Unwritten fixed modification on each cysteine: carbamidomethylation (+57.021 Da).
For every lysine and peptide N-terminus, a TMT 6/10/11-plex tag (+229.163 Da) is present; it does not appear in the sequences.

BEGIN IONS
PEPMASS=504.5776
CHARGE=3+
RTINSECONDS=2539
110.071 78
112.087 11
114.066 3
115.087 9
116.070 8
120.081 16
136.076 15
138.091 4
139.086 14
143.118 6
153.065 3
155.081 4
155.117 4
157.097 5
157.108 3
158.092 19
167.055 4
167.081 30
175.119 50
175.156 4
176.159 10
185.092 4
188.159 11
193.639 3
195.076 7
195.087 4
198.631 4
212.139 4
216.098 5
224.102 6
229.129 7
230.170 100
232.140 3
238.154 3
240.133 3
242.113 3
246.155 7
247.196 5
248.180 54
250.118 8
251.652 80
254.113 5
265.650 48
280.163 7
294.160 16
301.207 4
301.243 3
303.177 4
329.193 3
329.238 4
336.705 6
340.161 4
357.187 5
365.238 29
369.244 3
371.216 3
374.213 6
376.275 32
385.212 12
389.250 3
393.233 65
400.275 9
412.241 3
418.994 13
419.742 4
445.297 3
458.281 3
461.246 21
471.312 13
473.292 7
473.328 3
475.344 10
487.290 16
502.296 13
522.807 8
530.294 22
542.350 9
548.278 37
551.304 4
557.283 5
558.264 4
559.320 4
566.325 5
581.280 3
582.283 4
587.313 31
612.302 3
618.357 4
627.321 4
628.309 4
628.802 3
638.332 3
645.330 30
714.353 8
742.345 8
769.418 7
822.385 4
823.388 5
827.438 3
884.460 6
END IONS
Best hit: YHGLS(+79.97)PSSQAR [confident]
Mass error: -1.5 ppm | Matched intensity: 58% | Cleavages seen: 9 of 10 | Source protein: ATP-dependent DNA helicase Q4 (RECQL4, O94761) | Precursor neutral mass: 1510.711 Da
Peak labels: imm H = 110.071, imm R-NH3 = 112.087, imm Y = 136.076, PS-CO internal = 157.097, y1-H2O = 157.108, y1-NH3 = 158.092, PS-H2O internal = 167.081, y1 = 175.119, PS internal = 185.092, HG internal = 195.087, SQ internal = 216.098, y2-NH3 = 229.129, cleaved tag = 230.170, y2 = 246.155, b2 2+ = 265.650, b3 2+ = 294.160, y3-NH3 = 357.187, a1 = 365.238, y3 = 374.213, b5-H3PO4 2+ = 385.212, b1 = 393.233, y4 = 461.246, a2 = 502.296, b2 = 530.294, y5 = 548.278, a3 = 559.320, b3 = 587.313, y6-H2O = 627.321, y6-NH3 = 628.309, y6 = 645.330, y7-H3PO4 = 714.353, b5-H3PO4 = 769.418, y8-H3PO4 = 827.438, y9-H3PO4 = 884.460

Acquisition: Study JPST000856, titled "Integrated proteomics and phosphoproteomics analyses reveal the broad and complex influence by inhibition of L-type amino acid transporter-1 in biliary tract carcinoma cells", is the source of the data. The material is from Homo sapiens. Four biliary tract cancer cell lines were treated with the LAT1-specific inhibitor JPH203 to examine changes in protein expression and phosphorylation signalling. Treated and control samples of each cell line were labelled with tandem mass tags and analysed as whole proteome and as IMAC-enriched phosphoproteome, each labelled set split into several fractions. Recorded for this sample: strain: KKU-100; material: biliary tract cancer cells; extract: IMAC phosphopeptide enrichment. The proteins had been digested by trypsin. Source instrument: Q Exactive.